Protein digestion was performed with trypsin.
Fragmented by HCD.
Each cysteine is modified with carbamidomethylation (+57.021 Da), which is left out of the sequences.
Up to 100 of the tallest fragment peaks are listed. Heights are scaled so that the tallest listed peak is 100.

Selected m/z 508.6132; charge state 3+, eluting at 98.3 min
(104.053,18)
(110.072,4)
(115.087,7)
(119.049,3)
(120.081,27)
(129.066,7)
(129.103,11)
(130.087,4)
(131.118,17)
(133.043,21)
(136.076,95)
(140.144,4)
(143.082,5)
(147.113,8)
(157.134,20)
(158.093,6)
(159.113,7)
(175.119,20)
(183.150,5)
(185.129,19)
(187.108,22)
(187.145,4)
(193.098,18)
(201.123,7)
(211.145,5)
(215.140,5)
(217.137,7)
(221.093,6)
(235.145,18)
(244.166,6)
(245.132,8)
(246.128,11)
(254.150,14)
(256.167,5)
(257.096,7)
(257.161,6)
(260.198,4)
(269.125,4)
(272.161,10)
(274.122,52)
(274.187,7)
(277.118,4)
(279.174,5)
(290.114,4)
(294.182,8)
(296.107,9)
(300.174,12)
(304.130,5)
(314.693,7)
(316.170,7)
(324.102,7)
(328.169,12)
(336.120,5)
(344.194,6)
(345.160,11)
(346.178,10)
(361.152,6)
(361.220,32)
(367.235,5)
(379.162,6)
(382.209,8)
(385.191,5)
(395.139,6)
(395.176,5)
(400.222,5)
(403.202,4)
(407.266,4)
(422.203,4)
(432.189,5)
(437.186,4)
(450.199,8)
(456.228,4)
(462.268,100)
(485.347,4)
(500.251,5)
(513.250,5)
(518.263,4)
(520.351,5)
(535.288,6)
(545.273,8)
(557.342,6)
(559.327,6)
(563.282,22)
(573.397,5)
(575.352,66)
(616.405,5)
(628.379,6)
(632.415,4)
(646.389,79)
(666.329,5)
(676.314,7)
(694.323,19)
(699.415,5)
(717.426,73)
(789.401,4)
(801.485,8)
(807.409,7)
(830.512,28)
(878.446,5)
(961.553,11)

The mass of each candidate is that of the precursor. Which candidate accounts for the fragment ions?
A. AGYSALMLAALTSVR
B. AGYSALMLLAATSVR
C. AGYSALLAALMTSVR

Answer A: AGYSALMLAALTSVR. b and y ions matched: 16 for A, 13 for B and 9 for C.

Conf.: secure, 99%
Peak assignments:
104.05 imm M
115.09 int(AA-28)
129.07 b2
136.08 imm Y
143.08 int(AA)
157.13 int(AL-28)
158.09 y1-17
159.11 int(SV-28)
175.12 y1
185.13 int(AL)
187.11 int(SV)
187.15 int(LT-28)
193.10 int(GY-28)
215.14 int(LT)
217.14 int(LM-28)
221.09 int(GY)
245.13 int(LM)
254.15 int(SAL-18)
256.17 int(LAA)
257.16 y2-17
272.16 int(SAL)
274.12 b3-18
274.19 y2
279.17 y5-18^2
314.69 y6-18^2
316.17 int(ALM)
344.19 y3-17
361.15 b4-18
361.22 y3
379.16 b4
403.20 int(SALM)
422.20 a5
432.19 b5-18
450.20 b5
462.27 y4
535.29 a6
545.27 b6-18
557.34 y5-18
563.28 b6
575.35 y5
628.38 y6-18
646.39 y6
666.33 a7
676.31 b7-18
694.32 b7
699.42 y7-18
717.43 y7
789.40 b8-18
807.41 b8
830.51 y8
878.45 b9
961.55 y9